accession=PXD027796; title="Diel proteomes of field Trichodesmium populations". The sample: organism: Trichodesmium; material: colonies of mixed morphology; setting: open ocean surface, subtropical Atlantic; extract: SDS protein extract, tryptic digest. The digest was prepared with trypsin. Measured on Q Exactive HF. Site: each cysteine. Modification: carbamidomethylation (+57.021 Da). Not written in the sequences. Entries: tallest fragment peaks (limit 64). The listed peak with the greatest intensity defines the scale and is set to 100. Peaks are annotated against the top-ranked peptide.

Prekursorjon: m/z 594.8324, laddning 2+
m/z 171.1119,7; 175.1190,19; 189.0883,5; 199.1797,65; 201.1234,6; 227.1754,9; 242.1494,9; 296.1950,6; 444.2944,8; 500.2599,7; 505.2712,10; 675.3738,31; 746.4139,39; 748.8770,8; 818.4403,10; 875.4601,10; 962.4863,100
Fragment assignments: 175.1190 is y1 | 505.2712 is y5 | 675.3738 is y7 | 746.4139 is y8 | 875.4601 is y9 | 962.4863 is y10 | 227.1754 is b2 | 296.1950 is b3-H2O | 199.1797 is a2 | 171.1119 is internal-GI | 201.1234 is internal-IS | 242.1494 is internal-AGI
Assignment: IISEAGISSGVR
Estimated confidence: 99%
Close rivals: nothing close
Mods: none; Elemental formula: C50H89N15O18; Error: -0.6 ppm; Matched intensity: 89%; Measured neutral mass: 1187.650 Da; Order not shown by the fragments: G6-I7, S8-V11